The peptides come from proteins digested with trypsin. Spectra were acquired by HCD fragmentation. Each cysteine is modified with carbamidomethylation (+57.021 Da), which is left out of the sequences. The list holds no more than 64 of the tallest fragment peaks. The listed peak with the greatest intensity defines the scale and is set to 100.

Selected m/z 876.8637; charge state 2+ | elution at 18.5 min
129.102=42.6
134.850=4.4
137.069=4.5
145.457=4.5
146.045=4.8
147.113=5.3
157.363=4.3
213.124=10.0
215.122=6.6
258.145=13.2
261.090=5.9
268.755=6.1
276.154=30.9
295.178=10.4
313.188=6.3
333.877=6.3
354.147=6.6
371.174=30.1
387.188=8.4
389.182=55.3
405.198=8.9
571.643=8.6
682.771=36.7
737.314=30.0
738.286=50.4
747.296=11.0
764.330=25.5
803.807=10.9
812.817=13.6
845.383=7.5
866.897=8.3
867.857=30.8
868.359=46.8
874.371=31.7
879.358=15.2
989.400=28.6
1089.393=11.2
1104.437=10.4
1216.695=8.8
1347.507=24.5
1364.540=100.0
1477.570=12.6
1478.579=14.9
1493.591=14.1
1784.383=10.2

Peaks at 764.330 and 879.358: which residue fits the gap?
A gap of 115.028 fits aspartate (D), residue mass 115.027.

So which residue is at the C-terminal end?
Lysine [K].

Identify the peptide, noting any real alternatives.
KMEPYDDHSNMEEK (confident, 99%)

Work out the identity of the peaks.
147.11: y1; 276.15: y2; 405.20: y3; 737.31: y6; 874.37: y7; 989.40: y8; 1104.44: y9; 1364.54: y11; 682.77: y11(2+); 1493.59: y12; 747.30: y12(2+); 812.82: y13(2+); 389.18: b3; 764.33: b6; 879.36: b7; 1477.57: b12; 803.81: b13(2+); 129.10: y1-H2O; 258.15: y2-H2O; 387.19: y3-H2O; 1347.51: y11-NH3; 738.29: y12-H2O(2+); 371.17: b3-H2O; 867.86: prec-H2O(2+); 868.36: prec-NH3(2+); 261.09: internal ME; 1478.58: b12 iso1

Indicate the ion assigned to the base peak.
m/z 1364.540 corresponds to y11, i.e. the last 11 residues (PYDDHSNMEEK), charge 1+.